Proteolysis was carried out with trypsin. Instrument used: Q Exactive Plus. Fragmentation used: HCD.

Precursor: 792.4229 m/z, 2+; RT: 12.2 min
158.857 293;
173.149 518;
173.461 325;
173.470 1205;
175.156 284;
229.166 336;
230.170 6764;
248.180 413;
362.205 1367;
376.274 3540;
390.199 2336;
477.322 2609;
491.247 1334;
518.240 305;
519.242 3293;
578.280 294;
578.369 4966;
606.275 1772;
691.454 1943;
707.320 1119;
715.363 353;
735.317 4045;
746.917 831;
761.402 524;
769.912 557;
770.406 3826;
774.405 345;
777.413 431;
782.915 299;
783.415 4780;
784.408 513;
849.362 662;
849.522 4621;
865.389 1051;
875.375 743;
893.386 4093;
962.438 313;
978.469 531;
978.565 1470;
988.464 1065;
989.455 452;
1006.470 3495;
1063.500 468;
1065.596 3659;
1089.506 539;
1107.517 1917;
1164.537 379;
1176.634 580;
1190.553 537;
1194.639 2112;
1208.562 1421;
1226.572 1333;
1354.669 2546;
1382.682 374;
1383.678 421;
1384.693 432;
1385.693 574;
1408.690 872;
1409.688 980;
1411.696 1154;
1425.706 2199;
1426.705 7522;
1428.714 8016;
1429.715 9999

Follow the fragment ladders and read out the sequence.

At charge 2+, a precursor m/z of 792.4229 gives a neutral mass of 1582.831 Da.

From the C-terminus, the y series, with water plus one proton (19.018) as its origin:
y1 376.274: +357.256 = K(+229.16)
y2 477.322: +101.048 = T
y3 578.369: +101.047 = T
y4 691.454: +113.085 = L/I
y6 849.522: +158.068 = a gap consistent with A + S, or G + T
y7 978.565: +129.043 = E
y8 1065.596: +87.031 = S
y9 1194.639: +129.043 = E
Gap from the last y ion to MH+: 389.20 = C(+57.02) with the terminal +229.16

b series from the N-terminal end, starting value H+ (1.007):
b1 390.199: +389.192 = C(+57.02) with the terminal +229.16
b2 519.242: +129.043 = E
b3 606.275: +87.033 = S
b4 735.317: +129.042 = E
b6 893.386: +158.069 = a gap consistent with A + S, or G + T
b7 1006.470: +113.084 = L/I
b8 1107.517: +101.047 = T
b9 1208.562: +101.045 = T
Step from the final b ion to the whole peptide (MH+ - H2O): 357.27 = K(+229.16)

Putting the steps together: (tmt)-C(cam)ESE[158.069 Da]LTTK(tmt). This is not a full sequence. Each L may be isoleucine.

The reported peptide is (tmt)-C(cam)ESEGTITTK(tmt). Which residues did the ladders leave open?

Gap 158.069 -> GT (158.069)
Peptide mass: 1582.828 Da (calculated).

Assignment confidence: 99%
Labelled peaks:
376.274 y1 +K(tmt)
477.322 y2 +T
578.369 y3 +T
691.454 y4 +I
849.522 y6 +GT
978.565 y7 +E
1065.596 y8 +S
1194.639 y9 +E
390.199 b1 +(tmt)-C(cam)
519.242 b2 +E
606.275 b3 +S
735.317 b4 +E
893.386 b6 +GT
1006.470 b7 +I
1107.517 b8 +T
1208.562 b9 +T
1176.634 y9-H2O
875.375 b6-H2O
988.464 b7-H2O
1089.506 b8-H2O
1190.553 b9-H2O
362.205 a1
491.247 a2
578.280 a3
707.320 a4
865.389 a6
978.469 a7
783.415 prec-H2O 2+
230.170 intact tag